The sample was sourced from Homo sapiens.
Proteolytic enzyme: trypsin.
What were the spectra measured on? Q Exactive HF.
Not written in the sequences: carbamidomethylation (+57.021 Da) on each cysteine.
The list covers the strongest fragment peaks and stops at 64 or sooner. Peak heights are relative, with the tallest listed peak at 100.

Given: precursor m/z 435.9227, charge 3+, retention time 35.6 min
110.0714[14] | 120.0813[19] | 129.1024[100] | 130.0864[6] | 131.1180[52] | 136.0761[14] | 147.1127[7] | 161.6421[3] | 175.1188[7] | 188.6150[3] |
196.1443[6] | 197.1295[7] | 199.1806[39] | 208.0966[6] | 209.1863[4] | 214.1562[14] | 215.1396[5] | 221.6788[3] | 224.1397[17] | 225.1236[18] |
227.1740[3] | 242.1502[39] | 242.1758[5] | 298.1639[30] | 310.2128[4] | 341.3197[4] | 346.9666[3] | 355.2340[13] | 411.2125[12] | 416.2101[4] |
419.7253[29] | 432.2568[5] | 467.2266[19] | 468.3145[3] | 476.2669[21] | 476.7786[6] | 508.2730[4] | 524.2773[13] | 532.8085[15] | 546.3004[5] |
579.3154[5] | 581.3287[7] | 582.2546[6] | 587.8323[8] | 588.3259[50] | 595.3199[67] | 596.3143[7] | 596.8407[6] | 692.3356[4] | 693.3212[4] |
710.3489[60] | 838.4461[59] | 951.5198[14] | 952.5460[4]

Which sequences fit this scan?
LQLIKDYREK 99%

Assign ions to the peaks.
129.1024: y1-H2O | 130.0864: y1-NH3 | 136.0761: Imm-Y | 147.1127: y1 | 199.1806: int(LI-CO) | 214.1562: a2 | 224.1397: b2-H2O | 225.1236: b2-NH3 | 227.1740: int(LI) | 242.1502: b2 | 298.1639: y4++ | 355.2340: b3 | 411.2125: y6-NH3++ | 419.7253: y6++ | 432.2568: y3 | 468.3145: b4 | 476.2669: y7++ | 532.8085: y8++ | 587.8323: y9-H2O++ | 588.3259: y9-NH3++ | 595.3199: y4 | 596.8407: y9++ | 692.3356: y5-H2O | 693.3212: y5-NH3 | 710.3489: y5 | 838.4461: y6 | 951.5198: y7

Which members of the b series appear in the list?
b2, b3 and b4.

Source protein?
14-3-3 protein theta (YWHAQ, P27348), residues 76 to 85.

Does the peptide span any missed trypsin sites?
2 missed, following K5 and R8.